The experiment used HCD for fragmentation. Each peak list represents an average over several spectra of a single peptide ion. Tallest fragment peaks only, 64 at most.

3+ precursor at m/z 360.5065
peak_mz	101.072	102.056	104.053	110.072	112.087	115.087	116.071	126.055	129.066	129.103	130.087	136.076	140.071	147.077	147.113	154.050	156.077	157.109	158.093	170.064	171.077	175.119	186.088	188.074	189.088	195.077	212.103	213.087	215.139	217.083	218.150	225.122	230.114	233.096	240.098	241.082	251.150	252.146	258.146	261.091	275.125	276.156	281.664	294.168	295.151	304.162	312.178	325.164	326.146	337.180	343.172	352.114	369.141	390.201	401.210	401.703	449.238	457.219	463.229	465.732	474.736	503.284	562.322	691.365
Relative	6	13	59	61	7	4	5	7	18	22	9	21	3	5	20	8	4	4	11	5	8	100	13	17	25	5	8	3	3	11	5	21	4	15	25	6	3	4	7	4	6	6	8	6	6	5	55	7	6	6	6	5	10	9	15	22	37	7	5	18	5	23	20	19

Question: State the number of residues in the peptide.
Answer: The peptide is 8 residues long.

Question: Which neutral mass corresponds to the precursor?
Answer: 1078.498 Da, i.e. (m/z − 1.00728) × 3.

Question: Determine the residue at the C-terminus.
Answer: Arginine, i.e. R.

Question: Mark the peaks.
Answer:
175.119  y1 +R
312.178  y2 +H
449.238  y3 +H
225.122  y3++
562.322  y4 +L
281.664  y4++
691.365  y5 +E
474.736  y7++ +EQ
261.091  b2 +ME
157.109  y1-H2O
158.093  y1-NH3
294.168  y2-H2O
295.151  y2-NH3
337.180  y5-H2O++
401.210  y6-H2O++
401.703  y6-NH3++
465.732  y7-H2O++
233.096  a2
251.150  internal LH
275.125  internal HH
101.072  imm. Q
102.056  imm. E
104.053  imm. M
110.072  imm. H
112.087  imm. R-NH3

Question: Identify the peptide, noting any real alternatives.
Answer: MEQELHHR, confident

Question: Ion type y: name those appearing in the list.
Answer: y1, y2, y3, y4, y5 and y7.